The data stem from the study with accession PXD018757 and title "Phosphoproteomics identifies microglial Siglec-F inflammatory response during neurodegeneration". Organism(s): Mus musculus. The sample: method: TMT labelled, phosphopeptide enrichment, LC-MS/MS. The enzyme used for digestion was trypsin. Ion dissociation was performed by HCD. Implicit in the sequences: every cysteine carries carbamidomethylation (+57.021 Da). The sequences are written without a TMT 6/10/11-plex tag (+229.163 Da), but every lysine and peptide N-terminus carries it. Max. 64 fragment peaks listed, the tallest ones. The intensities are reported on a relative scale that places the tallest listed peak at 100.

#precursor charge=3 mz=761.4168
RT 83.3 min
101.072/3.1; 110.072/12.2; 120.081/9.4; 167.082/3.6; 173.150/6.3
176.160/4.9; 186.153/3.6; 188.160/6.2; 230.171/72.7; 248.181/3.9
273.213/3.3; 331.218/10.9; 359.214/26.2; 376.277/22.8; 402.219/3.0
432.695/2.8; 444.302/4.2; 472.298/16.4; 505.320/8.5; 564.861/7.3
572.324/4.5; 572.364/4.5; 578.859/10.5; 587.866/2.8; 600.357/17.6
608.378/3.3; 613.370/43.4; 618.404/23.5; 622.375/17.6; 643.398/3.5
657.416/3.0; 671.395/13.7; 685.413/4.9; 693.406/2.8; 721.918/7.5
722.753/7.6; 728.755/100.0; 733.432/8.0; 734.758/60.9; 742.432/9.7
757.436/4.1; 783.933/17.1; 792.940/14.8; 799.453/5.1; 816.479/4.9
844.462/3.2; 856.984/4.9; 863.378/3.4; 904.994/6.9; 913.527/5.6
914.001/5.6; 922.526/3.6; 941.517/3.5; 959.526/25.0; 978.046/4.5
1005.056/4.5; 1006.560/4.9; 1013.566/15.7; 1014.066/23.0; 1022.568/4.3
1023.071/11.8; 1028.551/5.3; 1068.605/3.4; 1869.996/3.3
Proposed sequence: ELQAAGKS(ph)PEDLEK
How sure: 99%
PTMs: phosphorylation on S8
Molecular formula: C88[13C]12H168N20[15N]3O34P
Precursor mass error: +4.8 ppm
Bond coverage: 12 of 13
Residues the ladder does not order: P9-E10
Annotated peaks:
101.072/3.1 imm(Q); 110.072/12.2 n/a; 120.081/9.4 n/a; 167.082/3.6 n/a; 173.150/6.3 n/a
176.160/4.9 n/a; 186.153/3.6 n/a; 188.160/6.2 n/a; 230.171/72.7 intact tag; 248.181/3.9 n/a
273.213/3.3 n/a; 331.218/10.9 a1; 359.214/26.2 b1; 376.277/22.8 y1; 402.219/3.0 n/a
432.695/2.8 n/a; 444.302/4.2 a2; 472.298/16.4 b2; 505.320/8.5 y2; 564.861/7.3 n/a
572.324/4.5 n/a; 572.364/4.5 a3; 578.859/10.5 b7 2+; 587.866/2.8 n/a; 600.357/17.6 b3
608.378/3.3 n/a; 613.370/43.4 b8-H3PO4 2+; 618.404/23.5 y3; 622.375/17.6 n/a; 643.398/3.5 a4
657.416/3.0 n/a; 671.395/13.7 b4; 685.413/4.9 n/a; 693.406/2.8 y8-H3PO4 2+; 721.918/7.5 y9-H3PO4 2+
722.753/7.6 n/a; 728.755/100.0 parent-H3PO4 3+; 733.432/8.0 y4; 734.758/60.9 n/a; 742.432/9.7 b5
757.436/4.1 y10-H3PO4 2+; 783.933/17.1 b11-H3PO4 2+; 792.940/14.8 n/a; 799.453/5.1 b6; 816.479/4.9 n/a
844.462/3.2 y5-H2O; 856.984/4.9 y12-H3PO4 2+; 863.378/3.4 n/a; 904.994/6.9 b13-H3PO4 2+; 913.527/5.6 y13-H3PO4 2+
914.001/5.6 n/a; 922.526/3.6 n/a; 941.517/3.5 y6-H2O; 959.526/25.0 y6; 978.046/4.5 n/a
1005.056/4.5 n/a; 1006.560/4.9 n/a; 1013.566/15.7 n/a; 1014.066/23.0 n/a; 1022.568/4.3 n/a
1023.071/11.8 n/a; 1028.551/5.3 y7-H3PO4; 1068.605/3.4 n/a; 1869.996/3.3 n/a